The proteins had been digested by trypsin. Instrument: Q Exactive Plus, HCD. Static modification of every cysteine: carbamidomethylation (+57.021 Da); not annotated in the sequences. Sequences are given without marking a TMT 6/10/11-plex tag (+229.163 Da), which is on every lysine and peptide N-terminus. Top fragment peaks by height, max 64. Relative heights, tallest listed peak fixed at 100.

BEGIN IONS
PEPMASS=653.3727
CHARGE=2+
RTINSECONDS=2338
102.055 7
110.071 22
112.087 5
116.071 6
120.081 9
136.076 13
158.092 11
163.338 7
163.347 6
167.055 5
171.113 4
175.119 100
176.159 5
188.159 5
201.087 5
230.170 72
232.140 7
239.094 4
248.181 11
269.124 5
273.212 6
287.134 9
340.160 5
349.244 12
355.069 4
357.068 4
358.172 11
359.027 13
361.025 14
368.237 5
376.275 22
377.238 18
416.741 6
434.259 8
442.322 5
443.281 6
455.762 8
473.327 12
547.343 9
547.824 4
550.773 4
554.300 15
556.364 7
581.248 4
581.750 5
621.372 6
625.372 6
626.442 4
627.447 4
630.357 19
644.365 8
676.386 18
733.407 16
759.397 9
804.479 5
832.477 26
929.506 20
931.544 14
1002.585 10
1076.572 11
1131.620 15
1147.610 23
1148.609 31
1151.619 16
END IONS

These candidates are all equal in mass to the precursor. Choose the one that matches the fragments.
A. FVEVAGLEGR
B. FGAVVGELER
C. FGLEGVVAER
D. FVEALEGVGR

Choice C (FGLEGVVAER). The number of matched b and y ions is 6 for A, 6 for B, 13 for C and 7 for D.

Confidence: 99%
Annotation: y1 = 175.12; y6 = 630.36; y7 = 759.40; y9 = 929.51; b1 = 377.24; b2 = 434.26; b3 = 547.34; b4 = 676.39; b5 = 733.41; b6 = 832.48; b7 = 931.54; b8 = 1002.59; b9 = 1131.62; y1-17 = 158.09; y2-17 = 287.13; y3-17 = 358.17; a1 = 349.24; a6 = 804.48; prec-18(2+) = 644.37; GL internal = 171.11; AE internal = 201.09; immonium E = 102.06; immonium R-17 = 112.09; immonium F = 120.08; whole tag = 230.17